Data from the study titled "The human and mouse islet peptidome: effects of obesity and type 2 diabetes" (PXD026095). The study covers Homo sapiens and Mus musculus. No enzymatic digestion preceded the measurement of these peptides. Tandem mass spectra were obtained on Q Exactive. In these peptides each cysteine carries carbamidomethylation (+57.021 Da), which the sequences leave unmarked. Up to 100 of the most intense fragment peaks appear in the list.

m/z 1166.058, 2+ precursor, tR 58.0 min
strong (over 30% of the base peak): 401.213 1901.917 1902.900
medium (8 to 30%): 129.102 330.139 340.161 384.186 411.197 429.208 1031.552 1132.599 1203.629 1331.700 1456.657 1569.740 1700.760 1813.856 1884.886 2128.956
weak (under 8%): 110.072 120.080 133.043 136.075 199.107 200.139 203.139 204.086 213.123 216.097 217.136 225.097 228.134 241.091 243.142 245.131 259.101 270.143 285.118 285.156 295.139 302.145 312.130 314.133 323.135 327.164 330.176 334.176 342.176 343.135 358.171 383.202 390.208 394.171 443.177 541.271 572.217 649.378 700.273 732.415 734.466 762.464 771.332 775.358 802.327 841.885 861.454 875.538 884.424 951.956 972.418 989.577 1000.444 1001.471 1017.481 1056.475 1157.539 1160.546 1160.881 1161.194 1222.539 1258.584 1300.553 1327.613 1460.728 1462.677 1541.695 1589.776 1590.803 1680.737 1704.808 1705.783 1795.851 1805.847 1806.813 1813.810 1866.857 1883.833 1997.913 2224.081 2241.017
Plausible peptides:
1) ASGGGVPTDEEQATGLEREIMLA: low
2) ASGGGVPTDEEQATGLEREIMIA: low
The sequence fits with Ile and with Leu.
Neutral mass: 2330.101 Da
Peak assignments, assuming the first: y(17) 1902.90; a(6) 401.21; b(6)-H2O 411.20; b(6) 429.21; y(9) 1031.55; y(12) 1331.70; b(5) 330.14; b(21) 2128.96; y(10) 1132.60; y(11) 1203.63; internal QATG 358.17; internal PTDEE 572.22; b(20) 1997.91; y(13) 1460.73; y(7) 861.45; b(5)-H2O 312.13; y(6) 732.42; y(14) 1589.78; internal PTDEEQ 700.27; y(15) 1704.81; internal IM 245.13; internal PTDE 443.18; internal IM-CO 217.14; internal PTD 314.13; y(3) 334.18; b(19)-H2O 1866.86; y(17)++ 951.96; prec-NH3++ 1157.54; b(3) 216.10; b(21)-NH3++ 1056.48; internal SGGG 259.10; a(5) 302.15; internal PT 199.11; y(2) 203.14; y(16) 1805.85; b(14) 1300.55